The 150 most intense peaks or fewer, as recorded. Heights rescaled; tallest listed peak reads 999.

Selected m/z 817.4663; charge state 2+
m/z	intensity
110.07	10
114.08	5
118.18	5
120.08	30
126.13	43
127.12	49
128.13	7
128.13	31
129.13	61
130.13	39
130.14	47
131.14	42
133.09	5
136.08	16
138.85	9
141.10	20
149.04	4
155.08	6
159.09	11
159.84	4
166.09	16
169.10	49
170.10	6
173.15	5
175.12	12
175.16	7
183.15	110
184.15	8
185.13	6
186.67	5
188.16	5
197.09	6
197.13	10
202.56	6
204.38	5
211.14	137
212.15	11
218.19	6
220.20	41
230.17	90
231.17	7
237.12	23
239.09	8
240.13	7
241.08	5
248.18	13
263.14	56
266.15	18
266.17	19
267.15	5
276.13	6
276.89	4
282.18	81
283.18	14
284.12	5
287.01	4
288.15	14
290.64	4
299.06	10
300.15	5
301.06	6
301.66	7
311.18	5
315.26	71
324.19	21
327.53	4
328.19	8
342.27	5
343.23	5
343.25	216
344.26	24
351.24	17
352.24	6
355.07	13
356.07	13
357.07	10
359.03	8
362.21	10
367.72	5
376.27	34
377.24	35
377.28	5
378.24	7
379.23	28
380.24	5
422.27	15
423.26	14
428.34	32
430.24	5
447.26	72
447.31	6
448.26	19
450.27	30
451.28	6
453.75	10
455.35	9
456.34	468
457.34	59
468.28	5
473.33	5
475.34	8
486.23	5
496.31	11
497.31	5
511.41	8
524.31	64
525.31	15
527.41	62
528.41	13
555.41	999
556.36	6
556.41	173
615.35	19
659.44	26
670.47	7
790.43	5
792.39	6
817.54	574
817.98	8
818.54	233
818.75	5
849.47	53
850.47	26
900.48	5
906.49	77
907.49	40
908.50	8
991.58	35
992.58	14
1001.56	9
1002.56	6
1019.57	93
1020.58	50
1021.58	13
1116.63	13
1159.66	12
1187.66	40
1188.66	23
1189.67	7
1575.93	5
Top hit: [TMT6plex]-FFPLDGLPAPLAF
Confidence: confident
PTMs: a TMT 6/10/11-plex tag on the N-terminus
Mass error: +3.8 ppm
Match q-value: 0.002
Measured neutral mass: 1632.918 Da
Order taken from the database: P3-L4, P10-L11
Assigned peaks: 120.08: immonium F, 126.13: reporter ion, 127.12: reporter ion, 128.13: reporter ion, 128.13: reporter ion, 129.13: reporter ion, 130.13: reporter ion, 130.14: reporter ion, 131.14: reporter ion, 166.09: y1, 230.17: intact tag, 231.17: intact tag M+1, 237.12: y2, 377.24: b1, 378.24: b1 M+1, 447.26: y4, 448.26: y4 M+1, 496.31: a2, 497.31: a2 M+1, 524.31: b2, 525.31: b2 M+1, 615.35: y6, 849.47: b5, 850.47: b5 M+1, 900.48: y9, 906.49: b6, 907.49: b6 M+1, 908.50: b6 M+2, 991.58: a7, 992.58: a7 M+1, 1001.56: b7-18, 1002.56: b7-18 M+1, 1019.57: b7, 1020.58: b7 M+1, 1021.58: b7 M+2, 1116.63: b8, 1159.66: a9, 1187.66: b9, 1188.66: b9 M+1, 1189.67: b9 M+2

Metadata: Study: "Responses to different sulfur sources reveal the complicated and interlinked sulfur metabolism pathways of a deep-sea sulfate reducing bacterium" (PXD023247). Sampled organism(s): Oceanidesulfovibrio marinus. Recorded for this sample: run type: fraction series; strain: CS1; material: cells. The peptides result from digestion with trypsin. Fragmentation by HCD; spectra measured on Q Exactive Plus.